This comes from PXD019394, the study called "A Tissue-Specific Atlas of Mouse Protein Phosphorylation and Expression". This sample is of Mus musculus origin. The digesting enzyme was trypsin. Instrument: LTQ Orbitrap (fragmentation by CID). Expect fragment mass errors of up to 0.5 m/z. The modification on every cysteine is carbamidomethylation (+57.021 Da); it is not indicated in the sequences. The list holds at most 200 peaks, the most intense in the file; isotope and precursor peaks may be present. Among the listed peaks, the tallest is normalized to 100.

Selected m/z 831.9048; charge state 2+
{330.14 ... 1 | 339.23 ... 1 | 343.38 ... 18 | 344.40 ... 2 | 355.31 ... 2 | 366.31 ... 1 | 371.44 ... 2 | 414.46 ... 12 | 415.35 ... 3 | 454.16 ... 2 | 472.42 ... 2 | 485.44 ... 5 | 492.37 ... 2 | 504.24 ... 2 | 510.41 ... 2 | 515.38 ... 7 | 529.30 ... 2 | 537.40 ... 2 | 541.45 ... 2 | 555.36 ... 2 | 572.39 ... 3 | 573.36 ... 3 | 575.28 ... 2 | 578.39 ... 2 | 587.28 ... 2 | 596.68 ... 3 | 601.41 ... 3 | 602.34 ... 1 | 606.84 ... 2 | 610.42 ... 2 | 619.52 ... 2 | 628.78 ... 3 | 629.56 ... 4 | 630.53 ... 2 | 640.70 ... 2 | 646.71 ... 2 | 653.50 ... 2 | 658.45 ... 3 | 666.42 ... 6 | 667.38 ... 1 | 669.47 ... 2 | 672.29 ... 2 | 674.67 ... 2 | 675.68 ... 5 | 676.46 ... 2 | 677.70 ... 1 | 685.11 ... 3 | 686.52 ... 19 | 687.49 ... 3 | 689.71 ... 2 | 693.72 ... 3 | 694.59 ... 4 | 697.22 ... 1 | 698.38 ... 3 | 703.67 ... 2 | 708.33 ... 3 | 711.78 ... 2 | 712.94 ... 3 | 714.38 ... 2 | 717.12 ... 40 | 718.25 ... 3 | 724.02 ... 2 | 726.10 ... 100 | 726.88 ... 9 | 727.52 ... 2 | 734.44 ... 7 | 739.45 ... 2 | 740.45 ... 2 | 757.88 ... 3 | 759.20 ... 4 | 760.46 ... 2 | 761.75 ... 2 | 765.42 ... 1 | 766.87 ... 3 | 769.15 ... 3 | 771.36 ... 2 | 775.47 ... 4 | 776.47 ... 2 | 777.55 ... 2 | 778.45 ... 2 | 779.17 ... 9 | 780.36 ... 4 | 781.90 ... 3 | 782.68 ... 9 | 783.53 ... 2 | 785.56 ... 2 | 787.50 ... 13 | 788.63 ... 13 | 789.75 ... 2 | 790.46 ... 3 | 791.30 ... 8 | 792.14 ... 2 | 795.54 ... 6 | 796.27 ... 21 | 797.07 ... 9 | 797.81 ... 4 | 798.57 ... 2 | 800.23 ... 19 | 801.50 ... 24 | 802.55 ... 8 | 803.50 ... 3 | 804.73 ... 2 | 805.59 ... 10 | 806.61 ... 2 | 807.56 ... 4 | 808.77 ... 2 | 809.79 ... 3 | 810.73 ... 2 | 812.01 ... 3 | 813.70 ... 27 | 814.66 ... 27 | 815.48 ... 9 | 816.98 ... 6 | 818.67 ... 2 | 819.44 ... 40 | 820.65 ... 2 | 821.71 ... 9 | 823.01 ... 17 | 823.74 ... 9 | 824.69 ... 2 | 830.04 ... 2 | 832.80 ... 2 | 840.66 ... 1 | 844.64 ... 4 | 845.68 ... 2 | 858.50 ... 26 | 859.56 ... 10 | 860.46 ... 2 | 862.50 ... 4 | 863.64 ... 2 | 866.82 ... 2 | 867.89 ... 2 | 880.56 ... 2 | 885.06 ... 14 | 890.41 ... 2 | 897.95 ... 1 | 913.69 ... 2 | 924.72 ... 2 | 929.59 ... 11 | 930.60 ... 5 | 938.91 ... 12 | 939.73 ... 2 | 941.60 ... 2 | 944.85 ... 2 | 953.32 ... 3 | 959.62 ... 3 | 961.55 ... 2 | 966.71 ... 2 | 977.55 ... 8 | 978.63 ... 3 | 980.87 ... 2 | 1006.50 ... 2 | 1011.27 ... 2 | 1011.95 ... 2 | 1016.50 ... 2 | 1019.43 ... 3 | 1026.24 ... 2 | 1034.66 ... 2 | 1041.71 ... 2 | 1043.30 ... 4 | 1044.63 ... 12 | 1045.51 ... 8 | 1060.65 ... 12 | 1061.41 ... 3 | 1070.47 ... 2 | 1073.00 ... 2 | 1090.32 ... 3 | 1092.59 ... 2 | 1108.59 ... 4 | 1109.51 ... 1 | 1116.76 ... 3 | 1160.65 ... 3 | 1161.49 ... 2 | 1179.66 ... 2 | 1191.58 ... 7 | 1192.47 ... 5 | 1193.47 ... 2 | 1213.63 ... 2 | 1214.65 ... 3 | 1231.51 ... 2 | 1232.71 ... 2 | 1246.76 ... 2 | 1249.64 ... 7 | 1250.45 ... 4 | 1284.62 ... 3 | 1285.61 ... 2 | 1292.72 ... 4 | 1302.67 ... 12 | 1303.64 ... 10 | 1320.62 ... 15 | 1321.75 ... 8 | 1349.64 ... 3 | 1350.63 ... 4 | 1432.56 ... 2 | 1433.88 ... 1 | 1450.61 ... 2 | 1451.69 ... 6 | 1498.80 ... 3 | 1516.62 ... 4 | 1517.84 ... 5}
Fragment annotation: 726.10: y16++, 717.12: y16-H2O++, 858.50: y10+, 801.50: y9+, 686.52: y8+, 343.38: y3+, 823.01: precursor-H2O++, 1320.62: b15+, 787.50: b8-H2O+, 1302.67: b15-H2O+, 1044.63: y12+, 414.46: y4+, 929.59: y11+, 859.56: y10+ M+1, 805.59: b8+, 977.55: b10+, 1045.51: y12+ M+1, 1321.75: b15+ M+1, 802.55: y9+ M+1, 1191.58: y13+, 1249.64: b14+, 734.44: b7+, 1192.47: y13+ M+1, 930.60: y11+ M+1, 485.44: y5+, 862.50: b9+, 629.56: y7+, 1250.45: b14+ M+1, 572.39: y6+, 687.49: y8+ M+1, 601.41: b6-H2O+, 415.35: y4+ M+1, 1160.65: b13-H2O+, 978.63: b10+ M+1, 1498.80: b17-H2O+, 1349.64: y15+, 959.62: b10-H2O+, 1034.66: b11+, 1161.49: b13-H2O+ M+1, 863.64: b9+ M+1, 777.55: a8+, 619.52: b6+, 630.53: y7+ M+1, 806.61: b8+ M+1, 602.34: b6-H2O+ M+1
Ranked matches:
1. LVTGTM(+15.99)DAGN(+0.98)GGSAAPVK (0.99)
PTMs: oxidation on M6 and deamidation on N10
Chemical formula: C68H115N19O27S
Monoisotopic mass: 1661.7931 Da
Explained intensity: 43%
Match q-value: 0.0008
Protein: Golgb1 protein (Golgb1, B2RWW2)
Location: 1119-1136
Precursor neutral mass: 1661.795 Da
Order not fixed by the main ion series: L1-V2, G4-T5, P16-K18